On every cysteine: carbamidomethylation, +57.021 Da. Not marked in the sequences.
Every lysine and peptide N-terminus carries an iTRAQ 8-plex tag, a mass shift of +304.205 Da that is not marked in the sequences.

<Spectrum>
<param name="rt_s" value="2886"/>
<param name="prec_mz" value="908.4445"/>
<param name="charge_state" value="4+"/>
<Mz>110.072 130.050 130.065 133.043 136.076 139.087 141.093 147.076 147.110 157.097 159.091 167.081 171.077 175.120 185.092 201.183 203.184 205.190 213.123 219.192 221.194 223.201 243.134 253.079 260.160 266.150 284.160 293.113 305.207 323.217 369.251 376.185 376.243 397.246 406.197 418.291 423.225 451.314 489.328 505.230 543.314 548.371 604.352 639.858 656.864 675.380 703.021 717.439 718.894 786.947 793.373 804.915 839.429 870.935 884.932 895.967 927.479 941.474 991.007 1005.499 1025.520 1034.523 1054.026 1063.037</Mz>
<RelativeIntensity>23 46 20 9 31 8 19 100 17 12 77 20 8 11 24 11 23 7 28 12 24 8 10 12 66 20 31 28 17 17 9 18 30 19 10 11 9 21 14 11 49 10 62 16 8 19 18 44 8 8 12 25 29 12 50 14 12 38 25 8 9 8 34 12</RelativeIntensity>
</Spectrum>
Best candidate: AIDIPAQGHAASGDCIVSGWGTTSEGGSTPSVLQ, 0.90
Monoisotopic mass: 3629.7575 Da
Precursor mass error: -2.4 ppm
Matched intensity: 57%
Bonds covered: 14 of 33
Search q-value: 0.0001
Neutral mass: 3629.749 Da
Order not fixed by the main ion series: A1-I2, D3-I4, P5-A10, G13-D14, W20-T29, P30-V32
Marked peaks: y1 147.076; y2 260.160; y5 543.314; b2 489.328; b4 717.439; b10++ 639.858; b11++ 675.380; b12++ 718.894; b14++ 804.915; b15++ 884.932; b16++ 941.474; b17++ 991.007; b18++ 1034.523; b19++ 1063.037; y1-NH3 130.050; y2-NH3 243.134; b18-H2O++ 1025.520; b19-H2O++ 1054.026; int PS-CO 157.097; int PS-H2O 167.081; int PS 185.092; int PSV-H2O 266.150; int PSV 284.160; int PSVL 397.246; imm H 110.072; imm C(cam) 133.043; imm W 159.091

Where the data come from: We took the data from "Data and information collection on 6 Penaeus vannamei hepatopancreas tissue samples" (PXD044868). The sample under study is from Penaeus vannamei. Experimental condition: material: hepatopancreas; treatment: white spot syndrome virus infection; time: 12 h post infection. Cleavage enzyme: trypsin. Mass spectrometer used: Q Exactive HF.